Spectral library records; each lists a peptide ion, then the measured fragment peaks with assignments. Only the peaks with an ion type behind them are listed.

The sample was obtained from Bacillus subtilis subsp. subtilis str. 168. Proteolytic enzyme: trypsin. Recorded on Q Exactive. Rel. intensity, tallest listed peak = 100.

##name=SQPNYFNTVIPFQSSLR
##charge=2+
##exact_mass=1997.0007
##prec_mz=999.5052
#m/z	intensidade	atribuição
1408.737	17.6	y(12)
1261.680	33.2	y(11)
1147.629	8.7	y(10)
1046.604	5.3	y(9)
947.527	40.4	y(8)
834.448	100.0	y(7)
522.233	12.4	internal PNYF
375.164	32.1	internal PNY
216.098	15.4	b(2)
212.103	39.8	internal PN
175.118	4.6	y(1)
Conf.: 99%

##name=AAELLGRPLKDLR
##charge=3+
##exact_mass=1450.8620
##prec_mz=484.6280
#m/z	intensidade	atribuição
1309.791	9.5	y(11)
1180.757	12.7	y(10)
1067.672	9.8	y(9)
954.581	7.5	y(8)
741.462	5.5	y(6)
690.907	1.5	y(12) 2+
646.889	1.6	y(11)-NH3 2+
469.282	1.4	y(8)-NH3 2+
385.210	1.4	b(4)
288.203	100.0	y(2)
272.124	12.3	b(3)
271.177	4.6	y(2)-NH3
243.134	1.7	internal EL
242.187	4.5	internal LK
215.139	5.2	internal EL-CO
201.088	5.5	internal AE
175.120	13.3	y(1)
173.092	6.5	internal AE-CO
158.093	2.2	y(1)-NH3
143.082	36.1	b(2)
115.087	37.2	a(2)
112.087	1.2	R-NH3 immonium
102.055	10.8	E immonium
Conf.: 99%